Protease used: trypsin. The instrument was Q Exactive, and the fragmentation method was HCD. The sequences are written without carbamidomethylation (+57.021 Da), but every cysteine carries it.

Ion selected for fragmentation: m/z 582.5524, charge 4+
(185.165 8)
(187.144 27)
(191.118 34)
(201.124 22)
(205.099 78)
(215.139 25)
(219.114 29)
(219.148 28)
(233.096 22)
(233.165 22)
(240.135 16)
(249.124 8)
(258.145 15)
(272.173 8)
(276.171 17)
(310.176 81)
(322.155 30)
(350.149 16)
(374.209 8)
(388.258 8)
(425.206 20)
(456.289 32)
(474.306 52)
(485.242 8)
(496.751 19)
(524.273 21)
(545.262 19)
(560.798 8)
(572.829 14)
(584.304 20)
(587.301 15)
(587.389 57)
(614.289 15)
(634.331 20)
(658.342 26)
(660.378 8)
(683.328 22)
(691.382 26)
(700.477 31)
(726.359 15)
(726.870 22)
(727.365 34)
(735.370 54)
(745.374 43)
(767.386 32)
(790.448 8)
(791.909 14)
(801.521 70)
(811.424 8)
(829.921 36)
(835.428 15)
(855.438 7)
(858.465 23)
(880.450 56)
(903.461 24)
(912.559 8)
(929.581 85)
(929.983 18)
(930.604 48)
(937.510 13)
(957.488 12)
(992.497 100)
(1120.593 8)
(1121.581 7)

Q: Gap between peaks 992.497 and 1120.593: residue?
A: Between the peaks lies a gap of 128.096, matching lysine (K), for which the residue mass is 128.095.

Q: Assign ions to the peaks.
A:
ion	m/z
y2 +YK	310.176
y3 +D	425.206
y4 +V	524.273
y8	992.497
y8^2+	496.751
y9 +K	1120.593
y9^2+	560.798
y10^2+ +F	634.331
y11^2+ +W[Oxidation]	735.370
y12^2+ +L	791.909
y13^2+ +S	835.428
b5	545.262
b6 +I	658.342
b7 +S	745.374
b8 +L	858.465
y11-18^2+	726.359
b7-18	727.365
internal PEELVD	683.328

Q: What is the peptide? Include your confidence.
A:
* SAEKEISLW[Oxidation]FKPEELVDYK (prob. 90%)

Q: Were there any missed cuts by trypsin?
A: 1 missed: after K4.

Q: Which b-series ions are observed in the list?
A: b5, b6, b7 and b8.

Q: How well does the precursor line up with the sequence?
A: Expected m/z 582.5506; deviation +3.1 ppm.